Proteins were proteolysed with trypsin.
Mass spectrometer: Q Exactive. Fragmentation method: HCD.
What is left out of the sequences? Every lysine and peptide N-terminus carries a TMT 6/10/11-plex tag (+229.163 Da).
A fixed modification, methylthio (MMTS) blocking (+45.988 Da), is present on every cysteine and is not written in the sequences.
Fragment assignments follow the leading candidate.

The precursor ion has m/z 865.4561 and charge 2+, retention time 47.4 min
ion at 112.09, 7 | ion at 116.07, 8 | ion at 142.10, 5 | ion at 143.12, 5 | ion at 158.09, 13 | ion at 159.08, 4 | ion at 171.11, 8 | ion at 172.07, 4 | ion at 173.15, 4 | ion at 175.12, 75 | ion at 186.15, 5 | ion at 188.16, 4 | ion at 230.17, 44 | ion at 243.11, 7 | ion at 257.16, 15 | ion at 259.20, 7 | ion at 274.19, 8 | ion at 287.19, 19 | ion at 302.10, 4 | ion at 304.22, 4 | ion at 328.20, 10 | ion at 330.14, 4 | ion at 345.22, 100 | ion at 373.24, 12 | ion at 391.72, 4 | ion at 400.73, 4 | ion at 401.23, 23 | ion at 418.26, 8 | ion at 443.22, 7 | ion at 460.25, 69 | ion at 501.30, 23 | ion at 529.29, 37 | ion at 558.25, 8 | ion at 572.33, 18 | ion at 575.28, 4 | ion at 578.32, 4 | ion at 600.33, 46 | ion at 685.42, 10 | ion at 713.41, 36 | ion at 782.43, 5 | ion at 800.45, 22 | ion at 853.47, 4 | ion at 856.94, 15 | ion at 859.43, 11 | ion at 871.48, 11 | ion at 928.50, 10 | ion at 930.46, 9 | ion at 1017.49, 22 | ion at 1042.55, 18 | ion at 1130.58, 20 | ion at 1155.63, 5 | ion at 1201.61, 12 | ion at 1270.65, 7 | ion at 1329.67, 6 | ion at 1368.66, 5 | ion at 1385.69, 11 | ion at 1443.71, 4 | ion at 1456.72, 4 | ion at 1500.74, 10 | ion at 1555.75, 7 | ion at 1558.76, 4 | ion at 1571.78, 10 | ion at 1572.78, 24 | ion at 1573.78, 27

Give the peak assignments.
112.09	imm R-NH3
143.12	int. AV-CO
158.09	y1-NH3
159.08	int. SA
171.11	int. AV
172.07	int. GN
175.12	y1
230.17	whole tag
243.11	int. NQ
257.16	y2-NH3
259.20	a1
274.19	y2
287.19	b1
302.10	int. DDA
328.20	y3-NH3
330.14	int. SAGN
345.22	y3
373.24	a2
401.23	b2
443.22	y4-NH3
460.25	y4
501.30	a3
529.29	b3
558.25	y5-NH3
572.33	a4
575.28	y5
600.33	b4
685.42	a5
713.41	b5
782.43	b6-H2O
800.45	b6
853.47	b7-H2O
856.94	p-NH3++
859.43	y8
871.48	b7
928.50	b8
930.46	y9
1017.49	y10
1042.55	b9
1130.58	y11
1155.63	b10
1201.61	y12
1270.65	b11
1329.67	y13
1368.66	b12-NH3
1385.69	b12
1443.71	y14
1456.72	b13

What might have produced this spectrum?
1. GNQALSAGNIDDAVR - confident

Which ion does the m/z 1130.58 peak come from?
m/z 1130.58 = y11; the last 11 residues (LSAGNIDDAVR), charge 1+.

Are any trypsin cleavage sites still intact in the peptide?
Missed cleavages: none.

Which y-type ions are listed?
y1, y2, y3, y4, y5, y8, y9, y10, y11, y12, y13 and y14.

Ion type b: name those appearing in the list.
b1, b2, b3, b4, b5, b6, b7, b8, b9, b10, b11, b12 and b13.